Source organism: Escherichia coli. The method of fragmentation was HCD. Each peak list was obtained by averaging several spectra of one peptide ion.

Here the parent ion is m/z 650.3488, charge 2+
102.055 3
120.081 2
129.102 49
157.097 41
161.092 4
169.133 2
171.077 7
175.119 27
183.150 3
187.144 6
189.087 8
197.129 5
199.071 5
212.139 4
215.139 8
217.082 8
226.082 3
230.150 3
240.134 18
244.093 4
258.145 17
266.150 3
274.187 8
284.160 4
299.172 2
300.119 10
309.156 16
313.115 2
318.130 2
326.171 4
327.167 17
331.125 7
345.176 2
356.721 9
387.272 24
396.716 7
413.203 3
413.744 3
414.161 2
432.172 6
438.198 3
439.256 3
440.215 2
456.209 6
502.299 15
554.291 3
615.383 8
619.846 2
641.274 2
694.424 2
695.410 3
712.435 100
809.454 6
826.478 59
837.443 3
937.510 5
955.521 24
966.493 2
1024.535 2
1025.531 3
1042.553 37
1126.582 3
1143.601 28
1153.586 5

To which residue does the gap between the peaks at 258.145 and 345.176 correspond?
gap=87.031; residue=serine (S); residue mass=87.032

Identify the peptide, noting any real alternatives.
(carb)-LTSENPIDLVR
Estimated confidence: 99%

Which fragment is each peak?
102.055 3 immonium E
120.081 2 none
129.102 49 a1
157.097 41 b1
161.092 4 internal-TS-CO
169.133 2 none
171.077 7 internal-TS-H2O
175.119 27 y1
183.150 3 none
187.144 6 none
189.087 8 internal-TS
197.129 5 none
199.071 5 internal-SE-H2O
212.139 4 none
215.139 8 none
217.082 8 internal-SE
226.082 3 internal-EN-H2O
230.150 3 a2
240.134 18 b2-H2O
244.093 4 internal-EN
258.145 17 b2
266.150 3 none
274.187 8 y2
284.160 4 none
299.172 2 none
300.119 10 internal-TSE-H2O
309.156 16 none
313.115 2 internal-SEN-H2O
318.130 2 internal-TSE
326.171 4 internal-PID
327.167 17 b3-H2O
331.125 7 internal-SEN
345.176 2 b3
356.721 9 y6 2+
387.272 24 y3
396.716 7 none
413.203 3 none
413.744 3 y7 2+
414.161 2 none
432.172 6 internal-TSEN
438.198 3 none
439.256 3 internal-PIDL
440.215 2 internal-NPID
456.209 6 b4-H2O
502.299 15 y4
554.291 3 none
615.383 8 y5
619.846 2 none
641.274 2 none
694.424 2 y6-H2O
695.410 3 y6-NH3
712.435 100 y6
809.454 6 y7-NH3
826.478 59 y7
837.443 3 none
937.510 5 y8-H2O
955.521 24 y8
966.493 2 none
1024.535 2 y9-H2O
1025.531 3 y9-NH3
1042.553 37 y9
1126.582 3 y10-NH3
1143.601 28 y10
1153.586 5 none

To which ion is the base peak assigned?
m/z 712.435 corresponds to y6, i.e. the last 6 residues (PIDLVR), charge 1+.

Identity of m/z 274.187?
The ion observed at m/z 274.187 is y2. It represents the last 2 residues (VR), charge 1+.